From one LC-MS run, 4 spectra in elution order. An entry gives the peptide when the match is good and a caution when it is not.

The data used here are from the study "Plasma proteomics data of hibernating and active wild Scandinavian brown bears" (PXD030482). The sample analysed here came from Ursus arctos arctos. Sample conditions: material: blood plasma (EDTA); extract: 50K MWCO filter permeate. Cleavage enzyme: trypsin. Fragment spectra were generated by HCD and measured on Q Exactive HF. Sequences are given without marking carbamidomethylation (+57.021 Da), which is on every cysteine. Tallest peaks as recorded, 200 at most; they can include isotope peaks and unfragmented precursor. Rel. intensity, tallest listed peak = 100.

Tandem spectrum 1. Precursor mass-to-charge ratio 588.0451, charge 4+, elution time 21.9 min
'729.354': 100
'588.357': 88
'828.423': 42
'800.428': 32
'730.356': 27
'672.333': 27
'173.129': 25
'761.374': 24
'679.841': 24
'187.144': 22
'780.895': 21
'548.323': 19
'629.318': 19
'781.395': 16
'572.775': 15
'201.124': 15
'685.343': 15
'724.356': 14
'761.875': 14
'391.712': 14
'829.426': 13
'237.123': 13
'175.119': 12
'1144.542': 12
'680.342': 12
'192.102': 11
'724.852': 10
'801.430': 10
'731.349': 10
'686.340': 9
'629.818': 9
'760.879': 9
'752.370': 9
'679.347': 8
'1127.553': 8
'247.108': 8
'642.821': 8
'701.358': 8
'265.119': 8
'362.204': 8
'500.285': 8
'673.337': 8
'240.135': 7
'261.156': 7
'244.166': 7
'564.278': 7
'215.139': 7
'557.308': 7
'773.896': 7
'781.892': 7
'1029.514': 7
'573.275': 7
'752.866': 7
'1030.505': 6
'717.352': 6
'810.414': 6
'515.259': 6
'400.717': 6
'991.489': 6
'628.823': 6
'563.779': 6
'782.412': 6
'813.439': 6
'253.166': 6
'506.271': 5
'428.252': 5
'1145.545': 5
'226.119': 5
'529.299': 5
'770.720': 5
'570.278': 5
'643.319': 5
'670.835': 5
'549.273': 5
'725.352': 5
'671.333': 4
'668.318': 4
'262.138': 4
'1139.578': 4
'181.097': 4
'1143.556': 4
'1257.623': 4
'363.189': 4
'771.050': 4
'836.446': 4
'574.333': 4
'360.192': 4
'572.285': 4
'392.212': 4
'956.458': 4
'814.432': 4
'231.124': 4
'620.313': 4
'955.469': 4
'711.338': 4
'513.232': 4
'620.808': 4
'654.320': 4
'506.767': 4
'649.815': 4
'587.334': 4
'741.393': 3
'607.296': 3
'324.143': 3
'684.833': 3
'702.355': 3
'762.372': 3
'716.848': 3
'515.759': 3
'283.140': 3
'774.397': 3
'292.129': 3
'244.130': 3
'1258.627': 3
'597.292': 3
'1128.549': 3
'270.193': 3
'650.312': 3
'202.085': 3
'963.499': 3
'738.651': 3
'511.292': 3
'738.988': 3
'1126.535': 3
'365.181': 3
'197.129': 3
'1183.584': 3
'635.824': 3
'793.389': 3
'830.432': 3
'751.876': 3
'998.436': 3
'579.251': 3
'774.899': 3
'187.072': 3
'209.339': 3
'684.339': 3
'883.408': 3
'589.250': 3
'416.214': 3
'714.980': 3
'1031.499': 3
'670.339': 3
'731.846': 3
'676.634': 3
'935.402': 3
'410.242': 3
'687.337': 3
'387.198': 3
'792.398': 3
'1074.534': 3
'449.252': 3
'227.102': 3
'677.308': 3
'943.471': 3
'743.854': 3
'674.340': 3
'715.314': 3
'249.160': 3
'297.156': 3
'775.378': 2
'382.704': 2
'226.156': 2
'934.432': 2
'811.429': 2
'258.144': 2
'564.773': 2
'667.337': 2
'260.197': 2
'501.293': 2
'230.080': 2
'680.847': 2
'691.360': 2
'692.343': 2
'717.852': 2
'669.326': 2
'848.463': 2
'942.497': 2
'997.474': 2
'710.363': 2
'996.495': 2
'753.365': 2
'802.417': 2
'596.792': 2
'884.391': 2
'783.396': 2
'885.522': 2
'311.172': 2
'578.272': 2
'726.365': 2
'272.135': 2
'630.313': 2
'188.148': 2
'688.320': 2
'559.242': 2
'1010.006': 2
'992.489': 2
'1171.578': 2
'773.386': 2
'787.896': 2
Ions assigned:
187.072: internal EG
187.144: internal TL-CO
188.148: internal TL-CO 13C
197.129: internal TL-H2O
215.139: internal TL
237.123: internal YT-CO
240.135: internal EK-H2O
244.130: y2-NH3
247.108: internal YT-H2O
253.166: b2-NH3
258.144: internal EK
261.156: y2
265.119: internal YT
270.193: b2
362.204: y3
365.181: b7²⁺
387.198: internal RTE
500.285: b4
501.293: b4 13C
515.259: y8²⁺
515.759: y8²⁺ 13C
557.308: b5
572.775: y9²⁺
573.275: y9²⁺ 13C
620.313: y10-H2O²⁺
629.318: y10²⁺
629.818: y10²⁺ 13C
630.313: y10²⁺ 13C2
654.320: b6-H2O
667.337: y5-H2O
668.318: y5-NH3
669.326: y5-NH3 13C
670.835: y11-H2O²⁺
671.333: y11-H2O²⁺ 13C
672.333: b6
673.337: b6 13C
674.340: b6 13C2
679.841: y11²⁺
680.342: y11²⁺ 13C
680.847: y11²⁺ 13C2
685.343: y5
701.358: a7
711.338: b7-H2O
729.354: b7
730.356: b7 13C
752.370: y12-H2O²⁺
752.866: y12-H2O²⁺ 13C
753.365: y12-H2O²⁺ 13C2
761.374: y12²⁺
761.875: y12²⁺ 13C
762.372: y12²⁺ 13C2
800.428: a8
801.430: a8 13C
810.414: b8-H2O
813.439: y6
828.423: b8
829.426: b8 13C
830.432: b8 13C2
963.499: a9
991.489: b9
992.489: b9 13C
1029.514: y8
1074.534: b10-H2O
1126.535: y9-H2O
1144.542: y9
1145.545: y9 13C
1257.623: y10
1258.627: y10 13C
Best hit: LRTEGDGVYTLN[Deamidated]SEKHWTNK 98%
Error: +4.9 ppm
Measured neutral mass: 2348.151 Da

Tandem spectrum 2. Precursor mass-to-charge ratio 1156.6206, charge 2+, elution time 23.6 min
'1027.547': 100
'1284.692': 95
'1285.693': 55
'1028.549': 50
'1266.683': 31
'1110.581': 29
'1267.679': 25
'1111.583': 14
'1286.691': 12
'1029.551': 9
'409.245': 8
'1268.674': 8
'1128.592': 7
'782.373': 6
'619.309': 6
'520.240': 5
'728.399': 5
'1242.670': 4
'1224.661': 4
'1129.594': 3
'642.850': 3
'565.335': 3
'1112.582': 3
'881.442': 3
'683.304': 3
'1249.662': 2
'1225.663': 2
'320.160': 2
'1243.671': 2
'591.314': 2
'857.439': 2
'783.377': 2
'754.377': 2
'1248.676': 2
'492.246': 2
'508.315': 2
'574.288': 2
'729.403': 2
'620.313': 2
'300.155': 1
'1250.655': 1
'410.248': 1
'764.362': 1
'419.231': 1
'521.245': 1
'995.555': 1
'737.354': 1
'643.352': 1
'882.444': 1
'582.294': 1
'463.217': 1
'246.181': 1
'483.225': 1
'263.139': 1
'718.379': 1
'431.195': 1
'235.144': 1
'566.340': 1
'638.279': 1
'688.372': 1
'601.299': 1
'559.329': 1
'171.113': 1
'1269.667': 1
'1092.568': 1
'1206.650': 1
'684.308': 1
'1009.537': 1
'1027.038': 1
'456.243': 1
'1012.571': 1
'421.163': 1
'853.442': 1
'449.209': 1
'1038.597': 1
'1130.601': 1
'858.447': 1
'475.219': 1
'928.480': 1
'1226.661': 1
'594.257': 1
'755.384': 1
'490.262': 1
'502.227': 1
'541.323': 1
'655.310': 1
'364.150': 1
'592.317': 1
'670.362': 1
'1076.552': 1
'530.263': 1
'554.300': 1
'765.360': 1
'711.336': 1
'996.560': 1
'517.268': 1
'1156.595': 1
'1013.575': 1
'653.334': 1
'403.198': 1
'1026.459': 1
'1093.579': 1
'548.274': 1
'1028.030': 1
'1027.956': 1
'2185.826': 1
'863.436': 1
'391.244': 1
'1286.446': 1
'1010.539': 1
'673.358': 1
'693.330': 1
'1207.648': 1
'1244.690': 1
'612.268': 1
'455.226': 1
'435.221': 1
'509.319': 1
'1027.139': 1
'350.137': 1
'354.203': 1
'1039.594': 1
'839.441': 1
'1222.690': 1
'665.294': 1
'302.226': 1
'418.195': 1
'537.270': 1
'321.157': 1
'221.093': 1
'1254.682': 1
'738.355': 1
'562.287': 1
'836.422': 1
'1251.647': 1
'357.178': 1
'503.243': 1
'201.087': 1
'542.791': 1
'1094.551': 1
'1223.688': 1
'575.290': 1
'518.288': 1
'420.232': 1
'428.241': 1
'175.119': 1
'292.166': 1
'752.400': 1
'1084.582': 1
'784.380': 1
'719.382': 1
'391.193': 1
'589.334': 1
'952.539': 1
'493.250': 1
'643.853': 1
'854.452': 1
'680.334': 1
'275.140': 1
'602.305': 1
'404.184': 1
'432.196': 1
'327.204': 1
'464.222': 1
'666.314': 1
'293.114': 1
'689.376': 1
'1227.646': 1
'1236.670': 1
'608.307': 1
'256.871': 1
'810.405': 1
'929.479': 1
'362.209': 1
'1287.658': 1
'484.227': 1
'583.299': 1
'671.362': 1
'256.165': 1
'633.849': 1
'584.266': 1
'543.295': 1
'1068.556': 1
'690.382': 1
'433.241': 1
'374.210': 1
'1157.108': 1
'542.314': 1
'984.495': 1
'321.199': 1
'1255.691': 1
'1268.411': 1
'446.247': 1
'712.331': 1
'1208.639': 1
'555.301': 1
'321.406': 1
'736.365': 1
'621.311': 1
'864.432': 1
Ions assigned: none made
Best hit: not identified
Measured neutral mass: 2311.227 Da

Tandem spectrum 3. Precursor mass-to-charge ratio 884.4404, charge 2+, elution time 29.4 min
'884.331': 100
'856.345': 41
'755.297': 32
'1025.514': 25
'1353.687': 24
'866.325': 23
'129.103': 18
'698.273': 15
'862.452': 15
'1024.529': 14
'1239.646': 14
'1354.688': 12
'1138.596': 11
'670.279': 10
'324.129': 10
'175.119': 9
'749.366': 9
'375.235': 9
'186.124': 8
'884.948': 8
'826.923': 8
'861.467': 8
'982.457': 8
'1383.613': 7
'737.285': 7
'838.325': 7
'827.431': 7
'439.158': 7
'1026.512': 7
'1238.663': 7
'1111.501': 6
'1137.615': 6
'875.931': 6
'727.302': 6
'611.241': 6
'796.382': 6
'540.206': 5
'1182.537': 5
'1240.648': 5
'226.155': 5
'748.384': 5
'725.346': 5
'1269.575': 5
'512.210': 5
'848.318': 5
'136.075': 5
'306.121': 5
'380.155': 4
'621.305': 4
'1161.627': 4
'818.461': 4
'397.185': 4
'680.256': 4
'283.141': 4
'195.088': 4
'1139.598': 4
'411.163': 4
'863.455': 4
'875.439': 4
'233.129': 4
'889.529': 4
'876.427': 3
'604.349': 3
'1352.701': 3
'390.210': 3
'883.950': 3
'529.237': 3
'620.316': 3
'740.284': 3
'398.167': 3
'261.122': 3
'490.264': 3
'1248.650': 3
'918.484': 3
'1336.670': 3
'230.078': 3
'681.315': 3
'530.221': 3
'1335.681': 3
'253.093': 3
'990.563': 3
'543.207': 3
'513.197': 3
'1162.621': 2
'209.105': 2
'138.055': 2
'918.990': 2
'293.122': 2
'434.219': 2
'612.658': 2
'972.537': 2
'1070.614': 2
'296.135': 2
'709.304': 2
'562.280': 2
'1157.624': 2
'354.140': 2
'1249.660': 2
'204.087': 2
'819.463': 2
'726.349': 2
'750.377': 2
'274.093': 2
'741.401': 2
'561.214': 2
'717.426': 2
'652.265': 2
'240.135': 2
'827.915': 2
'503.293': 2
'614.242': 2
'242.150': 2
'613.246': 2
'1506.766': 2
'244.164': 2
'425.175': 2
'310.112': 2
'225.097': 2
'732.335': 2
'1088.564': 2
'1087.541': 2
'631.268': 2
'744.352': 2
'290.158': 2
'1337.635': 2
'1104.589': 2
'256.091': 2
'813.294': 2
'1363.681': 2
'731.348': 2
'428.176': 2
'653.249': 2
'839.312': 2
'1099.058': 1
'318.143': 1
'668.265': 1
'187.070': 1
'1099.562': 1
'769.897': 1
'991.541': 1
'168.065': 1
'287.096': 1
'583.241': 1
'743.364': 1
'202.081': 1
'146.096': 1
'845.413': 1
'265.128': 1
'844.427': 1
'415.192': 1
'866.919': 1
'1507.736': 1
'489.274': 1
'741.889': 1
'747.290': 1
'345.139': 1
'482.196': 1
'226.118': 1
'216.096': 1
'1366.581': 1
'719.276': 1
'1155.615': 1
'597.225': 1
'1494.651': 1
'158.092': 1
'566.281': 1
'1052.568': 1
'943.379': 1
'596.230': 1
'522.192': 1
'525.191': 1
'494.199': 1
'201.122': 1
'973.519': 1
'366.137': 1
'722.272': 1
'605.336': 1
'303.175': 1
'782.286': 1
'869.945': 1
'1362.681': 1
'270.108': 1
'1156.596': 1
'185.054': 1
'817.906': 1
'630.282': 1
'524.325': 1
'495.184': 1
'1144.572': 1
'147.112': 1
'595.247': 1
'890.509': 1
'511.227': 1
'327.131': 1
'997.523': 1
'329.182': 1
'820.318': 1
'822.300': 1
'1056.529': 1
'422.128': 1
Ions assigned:
136.075: imm Y
158.092: y1-NH3
175.119: y1
202.081: a2
230.078: b2
287.096: b3
329.182: internal NTL
375.235: y3
397.185: b4-H2O
398.167: b4-NH3
415.192: b4
490.264: y4
511.227: b5-H2O
512.210: b5-NH3
529.237: b5
620.316: y10²⁺
621.305: y5
630.282: b6
731.348: y6-H2O
732.335: y6-NH3
741.401: y12²⁺
743.364: b7
749.366: y6
769.897: y13²⁺
826.923: y14²⁺
827.431: y14²⁺ 13C
844.427: y7-H2O
845.413: y7-NH3
862.452: y7
863.455: y7 13C
875.439: precursor-H2O²⁺
875.931: precursor-NH3²⁺
876.427: precursor-NH3²⁺ 13C
1025.514: y8
1026.512: y8 13C
1138.596: y9
1139.598: y9 13C
1239.646: y10
1240.648: y10 13C
1335.681: y11-H2O
1336.670: y11-NH3
1353.687: y11
1354.688: y11 13C
Best hit: DNGKNTLYLQMN[Deamidated]SLR 95%
Error: +2.3 ppm
Measured neutral mass: 1766.866 Da

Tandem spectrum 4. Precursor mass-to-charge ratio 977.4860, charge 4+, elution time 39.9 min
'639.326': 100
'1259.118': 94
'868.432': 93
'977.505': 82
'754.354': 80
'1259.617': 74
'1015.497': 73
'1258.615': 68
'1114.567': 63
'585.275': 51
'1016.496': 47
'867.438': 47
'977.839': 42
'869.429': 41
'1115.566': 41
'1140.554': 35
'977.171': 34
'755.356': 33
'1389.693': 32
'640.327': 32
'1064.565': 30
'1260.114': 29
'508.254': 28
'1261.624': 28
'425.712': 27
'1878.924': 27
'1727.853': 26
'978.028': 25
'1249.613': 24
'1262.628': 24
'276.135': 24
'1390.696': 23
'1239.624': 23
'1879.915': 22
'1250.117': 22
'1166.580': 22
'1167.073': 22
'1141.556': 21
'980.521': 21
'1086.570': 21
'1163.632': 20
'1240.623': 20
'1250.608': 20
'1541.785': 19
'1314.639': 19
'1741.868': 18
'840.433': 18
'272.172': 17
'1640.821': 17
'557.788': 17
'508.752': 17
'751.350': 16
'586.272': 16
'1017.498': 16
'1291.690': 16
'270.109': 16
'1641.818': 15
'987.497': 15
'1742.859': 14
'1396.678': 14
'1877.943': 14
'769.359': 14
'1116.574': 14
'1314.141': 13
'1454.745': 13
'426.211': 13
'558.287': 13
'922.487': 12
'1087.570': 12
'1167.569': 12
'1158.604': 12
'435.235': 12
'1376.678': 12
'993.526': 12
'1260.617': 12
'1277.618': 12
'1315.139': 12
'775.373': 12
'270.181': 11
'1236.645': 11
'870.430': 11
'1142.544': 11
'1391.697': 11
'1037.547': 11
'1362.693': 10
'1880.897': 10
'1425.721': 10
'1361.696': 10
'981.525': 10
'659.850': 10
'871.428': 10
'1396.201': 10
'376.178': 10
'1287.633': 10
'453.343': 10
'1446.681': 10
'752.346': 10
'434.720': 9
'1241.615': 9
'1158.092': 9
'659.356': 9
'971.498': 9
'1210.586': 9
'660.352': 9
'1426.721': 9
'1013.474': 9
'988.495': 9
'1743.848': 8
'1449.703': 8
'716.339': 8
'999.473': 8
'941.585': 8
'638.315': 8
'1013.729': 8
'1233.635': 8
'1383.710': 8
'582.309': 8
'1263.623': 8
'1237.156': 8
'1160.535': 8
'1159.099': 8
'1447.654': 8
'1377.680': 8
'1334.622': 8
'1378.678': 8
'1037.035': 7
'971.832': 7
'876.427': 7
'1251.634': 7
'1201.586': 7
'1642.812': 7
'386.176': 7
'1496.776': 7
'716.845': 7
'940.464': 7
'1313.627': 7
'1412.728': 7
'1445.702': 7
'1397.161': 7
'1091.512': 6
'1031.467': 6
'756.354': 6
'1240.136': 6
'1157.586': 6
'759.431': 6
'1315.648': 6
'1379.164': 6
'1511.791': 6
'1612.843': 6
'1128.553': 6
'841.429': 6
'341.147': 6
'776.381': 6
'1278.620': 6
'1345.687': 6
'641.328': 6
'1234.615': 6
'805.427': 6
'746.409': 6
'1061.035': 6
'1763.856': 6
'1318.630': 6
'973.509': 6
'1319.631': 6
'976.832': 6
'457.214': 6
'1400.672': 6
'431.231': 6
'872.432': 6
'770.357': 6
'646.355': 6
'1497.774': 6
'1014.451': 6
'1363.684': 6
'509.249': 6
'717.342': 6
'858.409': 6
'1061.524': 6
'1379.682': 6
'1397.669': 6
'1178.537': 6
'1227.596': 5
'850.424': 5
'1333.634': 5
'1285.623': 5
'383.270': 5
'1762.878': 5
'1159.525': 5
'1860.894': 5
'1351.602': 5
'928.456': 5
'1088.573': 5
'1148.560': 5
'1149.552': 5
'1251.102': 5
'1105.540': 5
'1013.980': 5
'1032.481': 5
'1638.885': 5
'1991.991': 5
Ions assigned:
272.172: y2
276.135: internal FQ
341.147: internal PDQ
376.178: b7-H2O²⁺
386.176: b3
425.712: b8-H2O²⁺
426.211: b8-H2O²⁺ 13C
431.231: internal PSVF
434.720: b8²⁺
435.235: y3
457.214: b4
508.254: b9²⁺
508.752: b9²⁺ 13C
509.249: b9²⁺ 13C2
557.788: b10²⁺
558.287: b10²⁺ 13C
582.309: y4
585.275: b5
638.315: internal PSPDQL
639.326: y5
640.327: y5 13C
641.328: y5 13C2
751.350: b7-H2O
754.354: y6
755.356: y6 13C
756.354: y6 13C2
769.359: b7
770.357: b7 13C
840.433: a8
850.424: b8-H2O
867.438: y7
868.432: b8
869.429: b8 13C
870.430: b8 13C2
871.428: b8 13C3
980.521: y8
981.525: y8 13C
987.497: y18-H2O²⁺
1015.497: b9
1016.496: b9 13C
1017.498: b9 13C2
1086.570: a10
1087.570: a10 13C
1088.573: a10 13C2
1114.567: b10
1115.566: b10 13C
1116.574: b10 13C2
1140.554: y9
1141.556: y9 13C
1166.580: y21²⁺
1167.073: y21²⁺ 13C
1167.569: y21²⁺ 13C2
1201.586: y22-NH3²⁺
1233.635: a11
1239.624: y10
1240.623: y10 13C
1241.615: y10 13C2
1249.613: y23-H2O²⁺
1250.117: y23-H2O²⁺ 13C
1250.608: y23-H2O²⁺ 13C2
1251.102: y23-H2O²⁺ 13C3
1258.615: y23²⁺
1259.118: y23²⁺ 13C
1259.617: y23²⁺ 13C2
1260.114: y23²⁺ 13C3
1261.624: b11
1262.628: b11 13C
1263.623: b11 13C2
1313.627: y24-H2O²⁺
1314.141: y24-NH3²⁺
1314.639: y24-NH3²⁺ 13C
1315.139: y24-NH3²⁺ 13C2
1315.648: y24-NH3²⁺ 13C3
1361.696: a12
1362.693: a12 13C
1389.693: b12
1390.696: b12 13C
1391.697: b12 13C2
1396.201: y25²⁺
1425.721: y12
1426.721: y12 13C
1445.702: y26²⁺
1496.776: y13
1497.774: y13 13C
1640.821: y15
1641.818: y15 13C
1642.812: y15 13C2
1741.868: y16
1742.859: y16 13C
1860.894: y17-H2O
1878.924: y17
1879.915: y17 13C
1991.991: y18
Best hit: RNDAQPSVFVFQPSPDQLHTGSASVVCLLN[Deamidated]GFYPR via the M+2 peak 90%
Measured neutral mass: 3905.915 Da (M+2 peak)